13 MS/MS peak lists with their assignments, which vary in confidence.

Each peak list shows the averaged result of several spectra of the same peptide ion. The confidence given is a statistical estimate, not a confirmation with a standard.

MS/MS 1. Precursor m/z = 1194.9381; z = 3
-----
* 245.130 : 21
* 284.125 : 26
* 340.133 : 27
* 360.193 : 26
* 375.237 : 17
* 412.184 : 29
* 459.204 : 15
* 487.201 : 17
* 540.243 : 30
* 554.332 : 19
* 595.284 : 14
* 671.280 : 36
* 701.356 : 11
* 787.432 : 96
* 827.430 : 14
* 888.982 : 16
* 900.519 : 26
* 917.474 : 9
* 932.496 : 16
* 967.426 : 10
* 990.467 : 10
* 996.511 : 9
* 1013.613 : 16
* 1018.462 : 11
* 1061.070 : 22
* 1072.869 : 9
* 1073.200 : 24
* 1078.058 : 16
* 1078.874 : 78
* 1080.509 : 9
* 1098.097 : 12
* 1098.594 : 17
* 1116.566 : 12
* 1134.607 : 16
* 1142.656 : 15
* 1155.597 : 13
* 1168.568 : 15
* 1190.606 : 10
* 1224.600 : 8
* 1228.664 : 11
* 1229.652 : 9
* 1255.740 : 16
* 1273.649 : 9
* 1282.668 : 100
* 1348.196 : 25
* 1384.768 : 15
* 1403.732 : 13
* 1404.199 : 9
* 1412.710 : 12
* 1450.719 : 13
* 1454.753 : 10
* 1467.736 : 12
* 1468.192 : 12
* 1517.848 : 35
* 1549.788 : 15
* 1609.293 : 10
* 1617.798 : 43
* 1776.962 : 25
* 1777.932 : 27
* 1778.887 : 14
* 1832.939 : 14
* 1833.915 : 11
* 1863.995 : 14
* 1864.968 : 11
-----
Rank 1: ILGEQQM(+15.99)PAQLYQS(+203.08)PTGHELEIIPLSDISR
Confidence: 85%
Runners-up: none
Chemical formula: C156H252N40O54S
Peak identities: y2-NH3 245.130, y3 375.237, internal-PAQLYQ 701.356, y7 787.432, y16²⁺ 888.982, y8 900.519, y9 1013.613, y18²⁺ 1098.097, y18²⁺ iso1 1098.594, y10 1142.656, y11 1255.740, y12 1384.768, y16 1776.962

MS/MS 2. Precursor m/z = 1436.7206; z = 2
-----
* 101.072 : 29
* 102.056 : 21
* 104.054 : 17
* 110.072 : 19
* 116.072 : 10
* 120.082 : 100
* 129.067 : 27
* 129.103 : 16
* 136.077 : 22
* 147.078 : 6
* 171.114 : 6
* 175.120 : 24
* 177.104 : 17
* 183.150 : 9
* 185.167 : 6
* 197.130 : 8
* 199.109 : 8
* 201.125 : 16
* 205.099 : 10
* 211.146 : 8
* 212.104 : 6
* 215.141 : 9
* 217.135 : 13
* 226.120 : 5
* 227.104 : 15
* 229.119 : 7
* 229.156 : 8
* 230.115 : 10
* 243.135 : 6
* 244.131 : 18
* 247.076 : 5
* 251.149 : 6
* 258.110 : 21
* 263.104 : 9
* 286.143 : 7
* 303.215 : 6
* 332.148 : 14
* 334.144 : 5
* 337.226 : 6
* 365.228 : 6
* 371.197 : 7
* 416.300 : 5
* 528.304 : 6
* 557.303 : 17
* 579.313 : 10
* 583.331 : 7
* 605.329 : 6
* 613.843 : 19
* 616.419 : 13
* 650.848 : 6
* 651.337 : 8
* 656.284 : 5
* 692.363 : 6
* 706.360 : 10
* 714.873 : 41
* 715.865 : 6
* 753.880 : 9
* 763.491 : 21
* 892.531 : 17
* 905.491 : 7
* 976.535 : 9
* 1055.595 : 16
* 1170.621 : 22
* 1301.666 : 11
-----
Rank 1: GAELVIHNAAFDIGFM(+15.99)DYEFSLLKR
Confidence: 99%
Runners-up: none
Chemical formula: C132H198N32O38S
Taxon: Escherichia coli
Peak identities: a2 101.072, immonium E 102.056, immonium M 104.054, immonium H 110.072, immonium F 120.082, b2 129.067, immonium Y 136.077, internal-IG 171.114, y1 175.120, internal-GF-CO 177.104, internal-SL 201.125, internal-GF 205.099, internal-EL-CO 215.141, internal-DI 229.119, a3 230.115, internal-EL 243.135, internal-IH 251.149, b3 258.110, internal-FD 263.104, internal-DIG 286.143, y2 303.215, internal-AFD 334.144, b4 371.197, y3 416.300, y5 616.419, y6 763.491, y7 892.531, b9 905.491, b10 976.535, y8 1055.595, y9 1170.621

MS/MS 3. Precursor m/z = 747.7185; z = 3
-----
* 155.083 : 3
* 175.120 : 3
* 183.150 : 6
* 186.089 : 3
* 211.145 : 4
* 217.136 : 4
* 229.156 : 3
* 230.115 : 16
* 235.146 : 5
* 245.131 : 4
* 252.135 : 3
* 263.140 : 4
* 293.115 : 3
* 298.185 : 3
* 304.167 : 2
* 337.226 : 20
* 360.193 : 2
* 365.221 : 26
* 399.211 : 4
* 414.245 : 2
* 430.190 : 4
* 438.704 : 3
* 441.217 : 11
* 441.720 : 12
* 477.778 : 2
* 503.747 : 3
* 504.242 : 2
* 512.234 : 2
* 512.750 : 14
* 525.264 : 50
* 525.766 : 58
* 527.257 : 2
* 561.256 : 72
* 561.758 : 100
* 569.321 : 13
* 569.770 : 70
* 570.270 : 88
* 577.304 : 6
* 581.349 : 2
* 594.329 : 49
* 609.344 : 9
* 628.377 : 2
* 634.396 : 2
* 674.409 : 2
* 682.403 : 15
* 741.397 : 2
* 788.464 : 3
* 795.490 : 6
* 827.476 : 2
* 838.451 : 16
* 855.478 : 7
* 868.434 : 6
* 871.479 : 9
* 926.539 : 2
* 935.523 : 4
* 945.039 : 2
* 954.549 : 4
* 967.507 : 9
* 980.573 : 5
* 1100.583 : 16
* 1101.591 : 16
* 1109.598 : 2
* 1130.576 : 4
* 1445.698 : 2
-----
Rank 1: LF(+44.99)LGHGAEVYEGQIIGIHSR
Confidence: 90%
Runners-up: none
Chemical formula: C100H153N29O30
Taxon: Escherichia coli
Peak identities: y1 175.120, y2-NH3 245.131, y3 399.211, y5 569.321, y6 682.403, y7 795.490, y9 980.573, y10 1109.598

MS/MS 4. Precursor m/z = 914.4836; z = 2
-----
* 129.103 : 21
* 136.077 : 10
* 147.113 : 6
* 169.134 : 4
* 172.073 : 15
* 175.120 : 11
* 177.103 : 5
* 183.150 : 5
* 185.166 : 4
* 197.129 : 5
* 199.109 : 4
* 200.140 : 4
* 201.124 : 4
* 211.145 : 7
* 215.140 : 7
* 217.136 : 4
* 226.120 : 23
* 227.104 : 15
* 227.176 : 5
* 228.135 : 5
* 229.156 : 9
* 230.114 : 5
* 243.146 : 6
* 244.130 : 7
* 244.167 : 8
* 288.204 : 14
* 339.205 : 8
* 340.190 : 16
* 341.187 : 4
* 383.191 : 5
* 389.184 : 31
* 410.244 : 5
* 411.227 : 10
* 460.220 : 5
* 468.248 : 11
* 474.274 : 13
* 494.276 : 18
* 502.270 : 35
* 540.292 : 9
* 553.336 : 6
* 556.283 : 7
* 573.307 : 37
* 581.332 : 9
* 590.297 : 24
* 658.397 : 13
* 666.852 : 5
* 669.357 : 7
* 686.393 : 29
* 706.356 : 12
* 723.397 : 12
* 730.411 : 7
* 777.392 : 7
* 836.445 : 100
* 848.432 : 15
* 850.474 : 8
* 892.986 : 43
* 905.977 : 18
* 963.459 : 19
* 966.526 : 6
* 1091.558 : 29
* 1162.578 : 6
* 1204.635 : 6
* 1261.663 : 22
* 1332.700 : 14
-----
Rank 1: (+43.01)-IPELAGIKDAAPDATFR
Confidence: 99%
Runners-up: none
Chemical formula: C81H130N22O26
Taxon: Escherichia coli
Peak identities: a1 129.103, y1 175.120, internal-PEL 340.190, internal-PEL iso1 341.187, internal-PELA 411.227, internal-PELAG 468.248, y4 494.276, internal-PELAGI 581.332, y13²⁺ 666.852, y6 706.356, y14²⁺ 723.397, y7 777.392, y16²⁺ 836.445, y8 848.432, precursor-NH3²⁺ 905.977, y9 963.459, y10 1091.558, y11 1204.635, y12 1261.663, y13 1332.700

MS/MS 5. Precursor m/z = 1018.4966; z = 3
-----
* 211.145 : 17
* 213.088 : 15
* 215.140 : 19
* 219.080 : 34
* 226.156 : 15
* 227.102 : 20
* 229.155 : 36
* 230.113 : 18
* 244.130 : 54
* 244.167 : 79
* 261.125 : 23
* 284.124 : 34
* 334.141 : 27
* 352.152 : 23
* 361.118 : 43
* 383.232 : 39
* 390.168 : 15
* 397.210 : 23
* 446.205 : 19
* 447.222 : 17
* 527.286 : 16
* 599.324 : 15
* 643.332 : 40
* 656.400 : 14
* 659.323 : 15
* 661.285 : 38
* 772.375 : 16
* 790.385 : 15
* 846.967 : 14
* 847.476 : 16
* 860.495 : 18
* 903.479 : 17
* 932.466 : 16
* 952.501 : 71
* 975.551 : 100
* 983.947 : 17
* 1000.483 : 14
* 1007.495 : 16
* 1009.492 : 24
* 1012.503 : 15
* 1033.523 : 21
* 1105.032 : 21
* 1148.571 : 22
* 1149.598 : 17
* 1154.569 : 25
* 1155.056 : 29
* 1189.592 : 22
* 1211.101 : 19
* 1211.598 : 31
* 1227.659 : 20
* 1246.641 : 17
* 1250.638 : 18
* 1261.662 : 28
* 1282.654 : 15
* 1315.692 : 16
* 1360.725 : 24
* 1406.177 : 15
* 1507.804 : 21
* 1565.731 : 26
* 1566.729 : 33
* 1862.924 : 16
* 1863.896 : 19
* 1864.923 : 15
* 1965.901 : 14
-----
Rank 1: YPETAALVADWTDEQIWALNRGGHDPK
Confidence: 90%
Runners-up: none
Chemical formula: C137H201N37O43
Taxon: Escherichia coli
Peak identities: y2-H2O 226.156, internal-TAA 244.130, y2 244.167, b2 261.125, b3 390.168, precursor-H2O³⁺ 1012.503, y19²⁺ 1105.032, y20²⁺ 1154.569, y20²⁺ iso1 1155.056, y21²⁺ 1211.101, y21²⁺ iso1 1211.598, y22²⁺ 1246.641, y11 1250.638

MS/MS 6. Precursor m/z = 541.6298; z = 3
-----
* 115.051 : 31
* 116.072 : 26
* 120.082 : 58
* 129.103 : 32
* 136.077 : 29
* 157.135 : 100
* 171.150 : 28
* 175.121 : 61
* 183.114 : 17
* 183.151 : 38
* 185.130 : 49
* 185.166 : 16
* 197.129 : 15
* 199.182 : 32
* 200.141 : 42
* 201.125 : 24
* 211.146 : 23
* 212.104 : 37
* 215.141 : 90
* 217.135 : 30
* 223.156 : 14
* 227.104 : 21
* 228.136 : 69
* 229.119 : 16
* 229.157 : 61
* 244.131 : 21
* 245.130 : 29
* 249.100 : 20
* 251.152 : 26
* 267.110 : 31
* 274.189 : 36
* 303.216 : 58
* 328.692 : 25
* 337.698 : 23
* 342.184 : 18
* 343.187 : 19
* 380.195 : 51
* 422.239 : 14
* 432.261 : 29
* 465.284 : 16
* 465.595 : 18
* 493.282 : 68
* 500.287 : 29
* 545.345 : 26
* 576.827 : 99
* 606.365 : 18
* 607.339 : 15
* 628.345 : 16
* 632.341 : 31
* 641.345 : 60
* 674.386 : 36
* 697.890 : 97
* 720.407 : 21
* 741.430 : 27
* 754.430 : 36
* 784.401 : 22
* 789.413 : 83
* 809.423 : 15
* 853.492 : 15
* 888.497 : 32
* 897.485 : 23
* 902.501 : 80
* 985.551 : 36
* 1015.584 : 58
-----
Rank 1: ALLE(+43.99)HLIDELEKR
Confidence: 99%
Runners-up: none
Chemical formula: C71H119N19O24
Taxon: Escherichia coli
Peak identities: a2 157.135, y1 175.121, b2 185.130, y2 303.216, y5-H2O²⁺ 328.692, y5²⁺ 337.698, y3 432.261, y4 545.345, y9²⁺ 576.827, y5 674.386, y6 789.413, y7 902.501, y8 1015.584

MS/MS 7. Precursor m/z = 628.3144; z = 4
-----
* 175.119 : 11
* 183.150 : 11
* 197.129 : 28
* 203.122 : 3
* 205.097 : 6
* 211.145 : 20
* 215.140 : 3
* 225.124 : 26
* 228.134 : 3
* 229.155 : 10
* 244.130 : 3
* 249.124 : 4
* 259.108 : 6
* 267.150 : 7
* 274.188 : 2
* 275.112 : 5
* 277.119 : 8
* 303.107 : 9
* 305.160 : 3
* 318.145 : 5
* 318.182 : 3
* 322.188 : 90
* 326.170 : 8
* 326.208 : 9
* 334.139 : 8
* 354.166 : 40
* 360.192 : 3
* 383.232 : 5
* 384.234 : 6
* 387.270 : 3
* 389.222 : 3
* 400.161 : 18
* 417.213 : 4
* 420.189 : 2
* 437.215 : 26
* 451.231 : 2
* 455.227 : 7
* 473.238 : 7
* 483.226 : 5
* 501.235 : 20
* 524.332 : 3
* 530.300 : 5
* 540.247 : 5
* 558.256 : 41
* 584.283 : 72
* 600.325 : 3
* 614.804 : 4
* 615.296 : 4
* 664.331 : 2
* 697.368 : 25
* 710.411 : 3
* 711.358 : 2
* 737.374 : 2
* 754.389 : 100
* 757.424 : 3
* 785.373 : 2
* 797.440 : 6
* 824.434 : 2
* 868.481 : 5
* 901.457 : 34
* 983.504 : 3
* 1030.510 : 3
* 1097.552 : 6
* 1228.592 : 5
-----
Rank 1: FFPGYVLVQ(+0.98)MVMNDASWHLVR
Confidence: 90%
Runners-up: none
Chemical formula: C118H172N28O29S2
Taxon: Escherichia coli
Peak identities: y1 175.119, a2 267.150, y2 274.188, y3 387.270, y4 524.332, y10²⁺ 614.804, y10²⁺ iso1 615.296, y11²⁺ 664.331, y5 710.411, b6 711.358, y13-H2O²⁺ 785.373, y6 797.440, b7 824.434, y7 868.481, y8 983.504, y9 1097.552, y10 1228.592

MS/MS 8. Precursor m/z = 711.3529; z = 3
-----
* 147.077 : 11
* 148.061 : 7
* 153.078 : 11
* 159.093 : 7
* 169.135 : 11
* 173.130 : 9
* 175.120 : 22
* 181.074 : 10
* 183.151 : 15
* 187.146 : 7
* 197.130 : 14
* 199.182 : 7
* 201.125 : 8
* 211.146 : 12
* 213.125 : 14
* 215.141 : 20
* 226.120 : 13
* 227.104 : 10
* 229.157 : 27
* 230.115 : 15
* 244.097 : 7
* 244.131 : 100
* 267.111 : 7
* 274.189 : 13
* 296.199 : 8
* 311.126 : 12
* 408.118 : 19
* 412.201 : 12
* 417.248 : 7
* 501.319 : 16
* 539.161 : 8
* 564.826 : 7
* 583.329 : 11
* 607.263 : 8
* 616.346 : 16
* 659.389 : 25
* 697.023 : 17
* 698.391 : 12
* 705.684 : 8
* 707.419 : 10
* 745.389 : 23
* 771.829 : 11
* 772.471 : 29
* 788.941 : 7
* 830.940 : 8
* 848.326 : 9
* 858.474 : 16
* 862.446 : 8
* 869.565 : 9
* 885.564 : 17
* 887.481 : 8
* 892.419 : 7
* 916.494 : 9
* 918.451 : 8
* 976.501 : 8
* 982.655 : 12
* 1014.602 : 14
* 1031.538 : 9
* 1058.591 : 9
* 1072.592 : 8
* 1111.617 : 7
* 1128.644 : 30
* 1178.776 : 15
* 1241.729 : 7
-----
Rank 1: (+43.01)-HEDMYTAINELINKLER
Confidence: 99%
Runners-up: none
Chemical formula: C91H146N26O31S
Taxon: Escherichia coli
Peak identities: a1 153.078, y1 175.120, b1 181.074, y3 417.248, y9²⁺ 564.826, y5 659.389, precursor-NH3³⁺ 705.684, y12²⁺ 707.419, y6 772.471, y13²⁺ 788.941, y7 885.564, y16²⁺ 976.501, y8 1014.602, y9-NH3 1111.617, y9 1128.644, y10 1241.729

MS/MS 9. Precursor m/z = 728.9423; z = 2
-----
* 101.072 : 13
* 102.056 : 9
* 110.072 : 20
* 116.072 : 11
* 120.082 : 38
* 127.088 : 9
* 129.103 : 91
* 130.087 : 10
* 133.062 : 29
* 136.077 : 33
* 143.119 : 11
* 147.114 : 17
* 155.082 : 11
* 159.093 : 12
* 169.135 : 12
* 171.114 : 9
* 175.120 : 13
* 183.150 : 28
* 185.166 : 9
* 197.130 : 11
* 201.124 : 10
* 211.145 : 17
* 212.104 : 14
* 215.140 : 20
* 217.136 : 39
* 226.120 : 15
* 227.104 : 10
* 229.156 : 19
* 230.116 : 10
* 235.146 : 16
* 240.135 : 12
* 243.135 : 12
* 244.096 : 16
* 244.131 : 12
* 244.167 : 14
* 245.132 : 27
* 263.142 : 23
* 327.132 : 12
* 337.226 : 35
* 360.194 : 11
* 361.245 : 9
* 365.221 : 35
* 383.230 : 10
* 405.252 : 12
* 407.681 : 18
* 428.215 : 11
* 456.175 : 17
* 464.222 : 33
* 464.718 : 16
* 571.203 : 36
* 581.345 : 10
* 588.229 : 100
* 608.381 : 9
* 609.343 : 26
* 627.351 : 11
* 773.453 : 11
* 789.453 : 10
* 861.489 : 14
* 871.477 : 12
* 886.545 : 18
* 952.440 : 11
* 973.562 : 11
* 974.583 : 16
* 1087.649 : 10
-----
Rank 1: IEKLLAWLETLK
Confidence: 90%
Runners-up: none
Chemical formula: C70H117N15O18
Taxon: Escherichia coli
Peak identities: immonium E 102.056, y1-H2O 129.103, y1-NH3 130.087, y1 147.114, immonium W 159.093, a2 215.140, b2 243.135, y3 361.245, y6 789.453, y8 973.562

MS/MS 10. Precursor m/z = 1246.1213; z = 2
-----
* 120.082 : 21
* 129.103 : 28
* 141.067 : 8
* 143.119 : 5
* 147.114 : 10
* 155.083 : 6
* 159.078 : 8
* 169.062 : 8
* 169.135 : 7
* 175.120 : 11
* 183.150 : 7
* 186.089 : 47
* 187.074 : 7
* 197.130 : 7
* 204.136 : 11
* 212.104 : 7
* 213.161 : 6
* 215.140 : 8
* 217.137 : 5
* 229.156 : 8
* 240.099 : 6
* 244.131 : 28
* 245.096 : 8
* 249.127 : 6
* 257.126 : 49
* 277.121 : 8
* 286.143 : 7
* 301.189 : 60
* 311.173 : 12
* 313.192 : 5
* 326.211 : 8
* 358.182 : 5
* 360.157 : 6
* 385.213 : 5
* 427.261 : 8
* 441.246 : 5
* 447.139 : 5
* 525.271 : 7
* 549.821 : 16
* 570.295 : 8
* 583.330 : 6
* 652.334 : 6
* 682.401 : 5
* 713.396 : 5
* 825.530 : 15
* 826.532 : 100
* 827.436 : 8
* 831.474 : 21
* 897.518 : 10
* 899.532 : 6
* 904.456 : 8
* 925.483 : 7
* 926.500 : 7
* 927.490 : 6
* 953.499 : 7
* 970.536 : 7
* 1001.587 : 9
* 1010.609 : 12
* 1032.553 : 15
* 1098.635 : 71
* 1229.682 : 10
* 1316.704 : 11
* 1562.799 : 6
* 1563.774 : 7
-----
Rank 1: ANAVDVVLM(+15.99)DMSMPGIGGLEATRK
Confidence: 80%
Runners-up: ANAVDVVLMDM(+15.99)SMPGIGGLEATRK (confidence 10%)
Peak identities, taking the likeliest candidate: y1-H2O 129.103, y1 147.114, b2-NH3 169.062, b2 186.089, b3-NH3 240.099, b3 257.126, internal-AVD 286.143, internal-AVDV 385.213, internal-DVVL 427.261, b6 570.295, b7-NH3 652.334, y8 831.474, y10 1001.587, y11 1098.635, y12 1229.682, y13 1316.704, y15 1562.799

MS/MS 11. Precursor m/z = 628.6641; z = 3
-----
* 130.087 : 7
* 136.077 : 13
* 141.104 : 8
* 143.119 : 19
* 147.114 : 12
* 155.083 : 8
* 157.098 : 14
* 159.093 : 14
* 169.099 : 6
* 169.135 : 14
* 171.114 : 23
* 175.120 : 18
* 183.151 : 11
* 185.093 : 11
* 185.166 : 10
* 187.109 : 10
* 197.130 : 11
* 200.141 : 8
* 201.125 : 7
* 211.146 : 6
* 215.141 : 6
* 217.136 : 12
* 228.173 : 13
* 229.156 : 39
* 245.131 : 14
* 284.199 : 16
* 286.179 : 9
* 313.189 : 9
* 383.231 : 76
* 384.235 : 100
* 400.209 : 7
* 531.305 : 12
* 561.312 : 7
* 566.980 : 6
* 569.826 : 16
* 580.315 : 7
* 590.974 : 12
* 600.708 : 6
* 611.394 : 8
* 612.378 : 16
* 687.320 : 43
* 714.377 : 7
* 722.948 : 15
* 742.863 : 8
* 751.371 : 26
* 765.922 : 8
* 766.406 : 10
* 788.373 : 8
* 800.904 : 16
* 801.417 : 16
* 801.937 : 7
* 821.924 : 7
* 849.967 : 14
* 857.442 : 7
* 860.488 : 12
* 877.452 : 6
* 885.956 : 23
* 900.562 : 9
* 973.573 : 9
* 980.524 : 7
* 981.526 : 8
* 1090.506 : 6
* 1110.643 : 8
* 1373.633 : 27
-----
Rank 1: LGIVKPWNSTWFANTK, carrying a sodium ion in place of a proton (+21.982 Da) at an undetermined site
Confidence: 99%
Runners-up: none
Taxon: Escherichia coli
Peak identities: a2 143.119, immonium W 159.093, y1 169.099, b2 171.114, b3 284.199, y15³⁺ 590.974, y11²⁺ 687.320, y12-NH3²⁺ 742.863, y12²⁺ 751.371, y6 788.373, y13²⁺ 800.904, y13²⁺ iso1 801.417, y14²⁺ 857.442, y15-NH3²⁺ 877.452, y15²⁺ 885.956, y9 1090.506, y11 1373.633

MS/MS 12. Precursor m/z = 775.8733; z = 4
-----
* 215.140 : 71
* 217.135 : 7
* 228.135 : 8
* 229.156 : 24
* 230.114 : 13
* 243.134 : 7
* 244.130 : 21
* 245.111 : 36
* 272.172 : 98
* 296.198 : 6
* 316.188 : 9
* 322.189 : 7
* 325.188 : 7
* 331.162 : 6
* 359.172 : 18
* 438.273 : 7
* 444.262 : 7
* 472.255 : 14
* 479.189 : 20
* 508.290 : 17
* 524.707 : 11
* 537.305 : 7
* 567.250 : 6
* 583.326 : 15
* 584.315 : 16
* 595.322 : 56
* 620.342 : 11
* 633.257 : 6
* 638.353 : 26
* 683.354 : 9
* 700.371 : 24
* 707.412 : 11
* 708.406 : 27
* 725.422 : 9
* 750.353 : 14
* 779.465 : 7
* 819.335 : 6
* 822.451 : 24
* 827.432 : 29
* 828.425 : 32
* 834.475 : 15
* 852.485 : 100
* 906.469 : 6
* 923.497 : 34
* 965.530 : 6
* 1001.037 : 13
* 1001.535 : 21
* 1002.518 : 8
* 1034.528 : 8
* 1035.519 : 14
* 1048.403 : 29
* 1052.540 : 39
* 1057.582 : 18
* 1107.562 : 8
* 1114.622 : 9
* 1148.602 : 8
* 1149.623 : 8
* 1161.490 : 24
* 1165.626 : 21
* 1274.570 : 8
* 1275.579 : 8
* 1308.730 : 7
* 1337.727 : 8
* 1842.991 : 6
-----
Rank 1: DNLLM(+15.99)RMKDEEW(+15.99)NDIIETNLSSVFR
Confidence: 30%
Runners-up: DNLLM(+15.99)RM(+15.99)KDEEWNDIIETNLSSVFR (confidence 30%); DNLLMRM(+15.99)KDEEW(+15.99)NDIIETNLSSVFR (confidence 25%)
Taxon: Escherichia coli
Peak identities, taking the likeliest candidate: y2 322.189, y4 508.290, y5 595.322, y6 708.406, y7 822.451, y8-NH3 906.469, y8 923.497, y9-H2O 1034.528, y9-NH3 1035.519, y9 1052.540, y10-NH3 1148.602, y10-NH3 iso1 1149.623, y10 1165.626

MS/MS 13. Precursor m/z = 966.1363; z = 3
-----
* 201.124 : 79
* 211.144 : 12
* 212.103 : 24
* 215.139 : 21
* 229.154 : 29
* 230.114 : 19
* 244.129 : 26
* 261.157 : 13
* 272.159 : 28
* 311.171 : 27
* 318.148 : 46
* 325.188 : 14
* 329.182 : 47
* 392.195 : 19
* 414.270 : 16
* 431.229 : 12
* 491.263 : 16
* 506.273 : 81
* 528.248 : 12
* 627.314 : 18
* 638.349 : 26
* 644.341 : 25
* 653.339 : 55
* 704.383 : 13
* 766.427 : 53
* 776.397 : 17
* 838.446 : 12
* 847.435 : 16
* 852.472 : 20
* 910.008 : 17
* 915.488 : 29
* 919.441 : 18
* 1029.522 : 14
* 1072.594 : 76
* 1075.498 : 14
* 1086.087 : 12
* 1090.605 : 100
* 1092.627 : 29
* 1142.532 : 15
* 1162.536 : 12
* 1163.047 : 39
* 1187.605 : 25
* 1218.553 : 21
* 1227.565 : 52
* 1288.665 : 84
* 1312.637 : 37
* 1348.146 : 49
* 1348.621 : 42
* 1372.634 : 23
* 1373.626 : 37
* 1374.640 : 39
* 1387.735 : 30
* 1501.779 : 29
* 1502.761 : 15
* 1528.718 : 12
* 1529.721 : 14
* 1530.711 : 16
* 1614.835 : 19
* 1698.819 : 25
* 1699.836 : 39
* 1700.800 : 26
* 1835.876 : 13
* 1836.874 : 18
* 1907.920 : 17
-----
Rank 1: SIAGIEGTQMAHCLGAYCPNILFPYAR
Confidence: 90%
Runners-up: none
Chemical formula: C129H198N34O36S3
Taxon: Escherichia coli
Peak identities: b2 201.124, b3 272.159, b4-H2O 311.171, internal-PNI 325.188, b4 329.182, y3-NH3 392.195, y4 506.273, y5 653.339, y6 766.427, y16²⁺ 919.441, y9 1090.605, y25²⁺ 1348.621, y15 1700.800

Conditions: Species of origin: Escherichia coli. The experiment used HCD for fragmentation.